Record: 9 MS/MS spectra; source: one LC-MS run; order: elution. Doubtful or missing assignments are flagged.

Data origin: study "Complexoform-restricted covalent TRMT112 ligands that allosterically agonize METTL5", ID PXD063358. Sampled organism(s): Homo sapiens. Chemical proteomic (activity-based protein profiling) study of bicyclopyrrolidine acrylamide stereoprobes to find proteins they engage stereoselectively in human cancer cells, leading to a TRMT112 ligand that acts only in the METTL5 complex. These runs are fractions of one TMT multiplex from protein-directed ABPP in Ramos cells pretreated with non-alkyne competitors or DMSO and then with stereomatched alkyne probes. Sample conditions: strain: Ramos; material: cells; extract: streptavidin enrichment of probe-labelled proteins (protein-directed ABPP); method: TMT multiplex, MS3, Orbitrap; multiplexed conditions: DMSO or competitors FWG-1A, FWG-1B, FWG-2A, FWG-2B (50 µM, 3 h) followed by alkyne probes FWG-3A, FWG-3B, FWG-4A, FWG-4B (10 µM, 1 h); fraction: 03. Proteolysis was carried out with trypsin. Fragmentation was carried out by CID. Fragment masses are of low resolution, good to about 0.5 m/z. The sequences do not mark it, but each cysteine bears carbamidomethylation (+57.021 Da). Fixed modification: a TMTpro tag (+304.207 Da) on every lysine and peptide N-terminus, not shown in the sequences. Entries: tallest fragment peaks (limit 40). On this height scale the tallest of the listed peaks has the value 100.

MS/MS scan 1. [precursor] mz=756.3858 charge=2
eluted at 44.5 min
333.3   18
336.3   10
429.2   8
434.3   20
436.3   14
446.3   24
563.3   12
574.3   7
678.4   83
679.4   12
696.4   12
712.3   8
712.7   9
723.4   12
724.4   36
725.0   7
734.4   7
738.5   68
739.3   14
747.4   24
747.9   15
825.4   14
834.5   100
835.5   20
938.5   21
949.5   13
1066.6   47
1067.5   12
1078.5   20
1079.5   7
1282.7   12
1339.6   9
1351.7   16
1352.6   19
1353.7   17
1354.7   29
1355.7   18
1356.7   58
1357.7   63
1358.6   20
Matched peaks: 834.5 [y7]; 678.4 [b3]; 1066.6 [b6]; 747.4 [precursor-H2O^2]; 446.3 [y4]; 938.5 [b5]; 835.5 [y7 isotope]; 1078.5 [y9]; 434.3 [b1]; 825.4 [b4]; 949.5 [y8]; 563.3 [b2]; 679.4 [b3 isotope]; 1067.5 [b6 isotope]; 429.2 [y4-NH3]; 574.3 [y5]; 1079.5 [y9 isotope]
Candidate: EEDFIQPSSR - 99%
Modified residues: only the fixed ones
Error: -1.2 ppm
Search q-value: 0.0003
Protein match: Protein-tyrosine kinase 2-beta (PTK2B, Q14289)
Organism: Homo sapiens

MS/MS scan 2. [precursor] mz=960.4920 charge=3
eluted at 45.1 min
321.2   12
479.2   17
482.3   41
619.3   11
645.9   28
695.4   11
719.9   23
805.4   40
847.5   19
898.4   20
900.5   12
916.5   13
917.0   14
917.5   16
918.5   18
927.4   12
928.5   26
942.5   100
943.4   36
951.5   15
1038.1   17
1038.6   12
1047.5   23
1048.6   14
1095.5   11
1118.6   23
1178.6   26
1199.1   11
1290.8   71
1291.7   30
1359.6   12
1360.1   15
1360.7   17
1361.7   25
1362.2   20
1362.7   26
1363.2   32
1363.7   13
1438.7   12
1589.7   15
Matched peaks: 1290.8 [y10]; 805.4 [b5]; 1291.7 [y10 isotope]; 645.9 [y10^2]; 1361.7 [b11]; 1118.6 [b8]; 1047.5 [b7]; 918.5 [b6]; 1038.1 [y18^2]; 1589.7 [b13]; 917.0 [y16^2]; 1048.6 [b7 isotope]; 900.5 [b6-H2O]; 619.3 [b3]; 1095.5 [y19^2]; 695.4 [y11^2]
Candidate: GQEADLEAGGEEVPEANGSAGKR - 90%
Modified residues: only the fixed ones
Error: -0.4 ppm
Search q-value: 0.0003
Protein match: Cell growth-regulating nucleolar protein (LYAR, Q9NX58)
Organism: Homo sapiens

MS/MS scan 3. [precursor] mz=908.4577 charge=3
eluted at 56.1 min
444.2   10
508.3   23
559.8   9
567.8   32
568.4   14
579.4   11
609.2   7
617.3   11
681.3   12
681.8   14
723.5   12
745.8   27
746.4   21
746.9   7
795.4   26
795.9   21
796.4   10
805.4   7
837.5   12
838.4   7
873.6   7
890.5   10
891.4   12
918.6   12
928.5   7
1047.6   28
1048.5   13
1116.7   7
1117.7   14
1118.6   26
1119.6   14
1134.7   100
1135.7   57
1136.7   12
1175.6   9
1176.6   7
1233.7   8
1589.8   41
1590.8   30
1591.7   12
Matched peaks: 1134.7 [y9]; 1135.7 [y9 isotope]; 1589.8 [b13]; 567.8 [y9^2]; 1590.8 [b13 isotope]; 1047.6 [b7]; 745.8 [b12^2]; 1118.6 [b8]; 795.4 [b13^2]; 508.3 [y2]; 1117.7 [y20^2]; 1119.6 [b8 isotope]; 1048.5 [b7 isotope]; 681.3 [b11^2]; 723.5 [y5]; 837.5 [y6]; 918.6 [b6]; 579.4 [y3]; 890.5 [y7-H2O or a6]; 1175.6 [b9]; 1233.7 [y10]; 838.4 [y6 isotope]; 1116.7 [y9-H2O]; 805.4 [b5]; 1176.6 [b9 isotope]
Candidate: GQEADLEAGGEEVPEANGSAGK - 99%
Modified residues: only the fixed ones
Error: -1.1 ppm
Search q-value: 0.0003
Protein match: Cell growth-regulating nucleolar protein (LYAR, Q9NX58)
Organism: Homo sapiens

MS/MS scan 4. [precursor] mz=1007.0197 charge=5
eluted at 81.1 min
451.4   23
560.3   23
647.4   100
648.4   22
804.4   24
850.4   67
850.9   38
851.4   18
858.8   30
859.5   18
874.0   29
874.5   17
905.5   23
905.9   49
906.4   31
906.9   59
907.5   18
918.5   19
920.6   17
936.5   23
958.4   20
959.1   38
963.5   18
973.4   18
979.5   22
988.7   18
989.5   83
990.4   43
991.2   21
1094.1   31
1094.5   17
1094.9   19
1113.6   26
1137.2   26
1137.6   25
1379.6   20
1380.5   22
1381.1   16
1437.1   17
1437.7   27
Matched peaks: 647.4 [y3]; 1094.1 [y23^3]; 804.4 [b5]; 560.3 [b3]; 451.4 [y1]; 648.4 [y3 isotope]; 1379.6 [b10]
Candidate: LAADEDDDDDDEEDDDEDDDDDDFDDEEAEEKAPVK - 60%; alternatively another sequence or form - 40%

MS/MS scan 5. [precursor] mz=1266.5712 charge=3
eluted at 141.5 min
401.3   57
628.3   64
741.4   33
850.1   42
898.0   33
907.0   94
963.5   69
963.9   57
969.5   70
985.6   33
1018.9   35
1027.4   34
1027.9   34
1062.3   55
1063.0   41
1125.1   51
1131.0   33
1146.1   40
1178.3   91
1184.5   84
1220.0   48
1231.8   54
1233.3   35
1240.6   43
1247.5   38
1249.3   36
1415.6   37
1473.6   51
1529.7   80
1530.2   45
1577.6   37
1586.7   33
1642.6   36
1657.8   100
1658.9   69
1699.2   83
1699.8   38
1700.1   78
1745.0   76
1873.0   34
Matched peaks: 1657.8 [y14]; 907.0 [b13^2]; 1699.2 [b27^2]; 1745.0 [y15]; 969.5 [y8]; 963.5 [b14^2]; 1658.9 [y14 isotope]; 628.3 [y5]; 401.3 [y3]; 1231.8 [y10]; 1220.0 [b19^2]; 1415.6 [b22^2]; 1642.6 [b26^2]; 1027.4 [b15^2]; 1873.0 [y16]; 741.4 [y6]
Candidate: HDDSSDNFCEADDIQSPEAEYVDLLLNPER - 90%
Modified residues: only the fixed ones
Error: -1.4 ppm
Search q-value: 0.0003
Protein match: ERO1-like protein alpha (ERO1A, Q96HE7)
Organism: Homo sapiens

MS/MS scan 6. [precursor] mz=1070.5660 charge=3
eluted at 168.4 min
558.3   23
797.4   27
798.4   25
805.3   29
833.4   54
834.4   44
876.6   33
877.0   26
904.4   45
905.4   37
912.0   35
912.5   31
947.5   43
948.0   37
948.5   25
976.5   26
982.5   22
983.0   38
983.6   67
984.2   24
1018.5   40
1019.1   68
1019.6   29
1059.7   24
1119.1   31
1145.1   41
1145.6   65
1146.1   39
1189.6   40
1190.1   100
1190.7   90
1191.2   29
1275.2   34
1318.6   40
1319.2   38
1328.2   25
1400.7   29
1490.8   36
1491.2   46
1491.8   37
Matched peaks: 833.4 [y7]; 904.4 [y8]; 947.5 [b19^2]; 1018.5 [b21^2]; 1189.6 [b25^2]; 983.0 [b20^2]; 912.0 [b18^2]; 805.3 [b15^2]; 1328.2 [y30^2]; 558.3 [y4]
Candidate: HLLPTSGAAATAAAAAAAAAAVTAASTSYYGR - 90%
Modified residues: only the fixed ones
Error: -1.2 ppm
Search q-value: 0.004
Protein match: RNA-binding protein 4 (RBM4, Q9BWF3)
Organism: Homo sapiens

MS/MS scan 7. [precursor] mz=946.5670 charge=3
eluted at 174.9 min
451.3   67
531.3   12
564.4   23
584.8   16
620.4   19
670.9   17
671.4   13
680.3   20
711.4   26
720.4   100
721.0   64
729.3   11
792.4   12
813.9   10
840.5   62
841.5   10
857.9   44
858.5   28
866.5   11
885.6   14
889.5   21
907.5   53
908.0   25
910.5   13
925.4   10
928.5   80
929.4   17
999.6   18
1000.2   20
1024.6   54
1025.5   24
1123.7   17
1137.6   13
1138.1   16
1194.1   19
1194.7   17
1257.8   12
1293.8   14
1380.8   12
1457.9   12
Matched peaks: 720.4 [b12-H2O^2]; 451.3 [y1]; 840.5 [y4]; 1024.6 [y6]; 907.5 [b16^2]; 857.9 [b15^2]; 711.4 [y3]; 1025.5 [y6 isotope]; 564.4 [y2]; 680.3 [b11^2]; 1194.1 [b21^2]; 999.6 [b18^2]; 1123.7 [y7]; 1138.1 [b20^2]; 1293.8 [y9]; 1257.8 [b10]; 792.4 [b14-H2O^2]; 1457.9 [b12]; 1380.8 [y10]; 531.3 [b2]; 729.3 [b12^2]; 841.5 [y4 isotope]
Candidate: IIPAIATTTATVSGLVALEM[Oxidation]IK - 90%
Modified residues: oxidation on M20
Error: -1.9 ppm
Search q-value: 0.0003
Protein match: Ubiquitin-like modifier-activating enzyme 6 (UBA6, A0AVT1)
Organism: Homo sapiens

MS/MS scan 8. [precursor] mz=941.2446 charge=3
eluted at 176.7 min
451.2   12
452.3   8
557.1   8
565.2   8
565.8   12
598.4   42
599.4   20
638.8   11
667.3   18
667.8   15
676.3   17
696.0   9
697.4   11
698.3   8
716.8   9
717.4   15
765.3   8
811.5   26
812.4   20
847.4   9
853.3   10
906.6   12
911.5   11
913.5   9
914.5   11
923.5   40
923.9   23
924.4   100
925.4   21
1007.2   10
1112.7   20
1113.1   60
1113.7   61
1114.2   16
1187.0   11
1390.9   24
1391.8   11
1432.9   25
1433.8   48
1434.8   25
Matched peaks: 924.4 [y5]; 1113.1 [b18^2]; 598.4 [y2]; 811.5 [y4]; 1432.9 [b10]; 925.4 [y5 isotope]; 599.4 [y2 isotope]; 717.4 [b10^2]; 906.6 [y5-H2O]; 451.2 [y1]; 914.5 [b14^2]; 697.4 [y3]; 847.4 [y13^2]; 765.3 [b11^2 or y12-NH3^2]
Candidate: QIQITQLFGVPVVVALNVFK - 90%
Modified residues: only the fixed ones
Error: -0.2 ppm
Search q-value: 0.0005
Protein match: Monofunctional C1-tetrahydrofolate synthase, mitochondrial (MTHFD1L, Q6UB35)
Organism: Homo sapiens

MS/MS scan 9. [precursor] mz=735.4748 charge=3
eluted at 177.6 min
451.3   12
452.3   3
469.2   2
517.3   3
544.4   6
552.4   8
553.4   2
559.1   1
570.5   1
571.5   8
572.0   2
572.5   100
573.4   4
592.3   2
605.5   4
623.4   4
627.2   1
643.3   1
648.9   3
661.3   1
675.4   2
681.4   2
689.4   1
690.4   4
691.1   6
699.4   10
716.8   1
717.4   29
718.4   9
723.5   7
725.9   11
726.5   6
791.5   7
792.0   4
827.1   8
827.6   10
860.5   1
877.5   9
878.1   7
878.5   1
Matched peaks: 451.3 [y1]; 725.9 [b11-H2O^2]; 699.4 [b10^2]; 877.5 [b14^2]; 827.1 [b13^2]; 552.4 [y2]; 791.5 [b12^2]; 623.4 [y3]; 605.5 [y3-H2O]; 452.3 [y1 isotope]; 648.9 [b9^2]; 553.4 [y2 isotope]
Candidate: SLELLPIILTALATK - 90%
Modified residues: only the fixed ones
Error: -1.2 ppm
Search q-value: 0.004
Protein match: Fanconi anemia group I protein (FANCI, Q9NVI1)
Organism: Homo sapiens